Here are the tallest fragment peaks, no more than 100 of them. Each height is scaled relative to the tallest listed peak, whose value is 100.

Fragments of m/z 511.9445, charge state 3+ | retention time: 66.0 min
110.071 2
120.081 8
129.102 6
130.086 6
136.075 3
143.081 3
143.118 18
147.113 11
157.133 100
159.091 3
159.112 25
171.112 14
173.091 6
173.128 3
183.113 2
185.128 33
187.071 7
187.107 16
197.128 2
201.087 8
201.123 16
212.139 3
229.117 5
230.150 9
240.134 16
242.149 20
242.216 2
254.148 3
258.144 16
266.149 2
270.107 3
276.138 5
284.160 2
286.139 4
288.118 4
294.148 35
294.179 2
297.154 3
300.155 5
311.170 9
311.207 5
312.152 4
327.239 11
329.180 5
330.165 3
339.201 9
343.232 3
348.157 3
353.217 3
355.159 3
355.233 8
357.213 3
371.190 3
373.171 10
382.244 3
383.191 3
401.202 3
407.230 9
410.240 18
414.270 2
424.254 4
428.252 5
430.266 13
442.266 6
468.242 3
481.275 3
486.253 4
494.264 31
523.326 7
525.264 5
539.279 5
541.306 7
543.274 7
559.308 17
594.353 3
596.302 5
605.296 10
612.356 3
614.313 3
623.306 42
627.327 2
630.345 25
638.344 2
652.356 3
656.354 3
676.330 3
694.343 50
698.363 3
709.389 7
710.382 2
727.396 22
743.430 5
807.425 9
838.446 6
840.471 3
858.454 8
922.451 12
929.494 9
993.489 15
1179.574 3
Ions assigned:
  147.113 y(1)
  294.148 y(2)
  407.230 y(3)
  494.264 y(4)
  623.306 y(5)
  694.343 y(6)
  807.425 y(7)
  922.451 y(8)
  993.489 y(9)
  185.128 b(2)
  242.149 b(3)
  355.233 b(4)
  442.266 b(5)
  727.396 b(8)
  129.102 y(1)-H2O
  130.086 y(1)-NH3
  230.150 y(2)-CH4SO
  276.138 y(2)-H2O
  343.232 y(3)-CH4SO
  430.266 y(4)-CH4SO
  559.308 y(5)-CH4SO
  605.296 y(5)-H2O
  630.345 y(6)-CH4SO
  676.330 y(6)-H2O
  743.430 y(7)-CH4SO
  858.454 y(8)-CH4SO
  929.494 y(9)-CH4SO
  424.254 b(5)-H2O
  523.326 b(6)-H2O
  709.389 b(8)-H2O
  157.133 a(2)
  327.239 a(4)
  414.270 a(5)
  143.118 internal-IG-CO
  159.112 internal-SV-CO
  171.112 internal-IG
  173.091 internal-AE-CO
  173.128 internal-LS-CO
  183.113 internal-LS-H2O
  187.071 internal-AD
  187.107 internal-SV
  201.087 internal-AE
  201.123 internal-LS
  229.117 internal-DL
  240.134 internal-GLS-H2O
  258.144 internal-GLS
  270.107 internal-AES-H2O
  286.139 internal-VAD
  288.118 internal-AES
  300.155 internal-ADL
  330.165 internal-ESI
  348.157 internal-SIM(ox)
  357.213 internal-GLSV
  371.190 internal-ADLA
  373.171 internal-SVAD
  401.202 internal-LAES
Likeliest peptide: AIGLSVADLAESIM(ox)K - 99%
Chemical formula: C66H116N16O23S; Calculated mass: 1532.8120 Da; Mass error: -0.2 ppm; Backbone bonds with an ion: 13 of 14; Protein's organism: Homo sapiens; Precursor neutral mass: 1532.812 Da

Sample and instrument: Source organism: Homo sapiens. Sample details: strain: HCA2-hTert; material: primary fibroblasts; genotype: ATG5 knockout; treatment: heavy SILAC labeling (13C6 Arg, 13C6 Lys); time: 4 days of labeling; medium: SILAC MEM with 15% dialyzed FBS; setting: confluent quiescent culture; fraction: 6. Ion dissociation was performed by HCD.